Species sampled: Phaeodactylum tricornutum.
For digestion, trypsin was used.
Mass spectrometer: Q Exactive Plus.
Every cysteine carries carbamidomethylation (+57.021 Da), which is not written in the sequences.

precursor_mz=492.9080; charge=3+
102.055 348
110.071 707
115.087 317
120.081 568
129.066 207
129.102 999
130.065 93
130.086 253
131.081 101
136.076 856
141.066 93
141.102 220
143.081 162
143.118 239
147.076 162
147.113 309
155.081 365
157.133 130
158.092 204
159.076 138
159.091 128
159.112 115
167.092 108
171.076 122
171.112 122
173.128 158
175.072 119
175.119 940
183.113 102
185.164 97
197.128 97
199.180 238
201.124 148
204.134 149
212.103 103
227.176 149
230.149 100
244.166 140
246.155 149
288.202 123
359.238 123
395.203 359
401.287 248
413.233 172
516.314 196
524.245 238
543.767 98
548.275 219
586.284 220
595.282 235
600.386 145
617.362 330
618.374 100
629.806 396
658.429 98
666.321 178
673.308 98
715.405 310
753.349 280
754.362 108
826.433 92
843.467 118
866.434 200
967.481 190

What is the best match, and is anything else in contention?
LGSDHTLSAAEGYR
Conf.: high, 99%

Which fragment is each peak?
mz,ion
175.12,y1 +R
395.20,y3 +GY
524.25,y4 +E
595.28,y5 +A
666.32,y6 +A
753.35,y7 +S
866.43,y8 +L
967.48,y9 +T
171.11,b2 +LG
158.09,y1-NH3
543.77,y10-H2O^2
673.31,y13-H2O^2
143.12,a2
230.15,a3
102.06,immonium E
110.07,immonium H
136.08,immonium Y

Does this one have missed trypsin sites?
There are none.

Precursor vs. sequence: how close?
The theoretical m/z is 492.9074, which gives an error of +1.1 ppm.

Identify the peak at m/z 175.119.
m/z 175.119: y1, the last residue (R), charge 1+.

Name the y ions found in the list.
y1, y3, y4, y5, y6, y7, y8 and y9.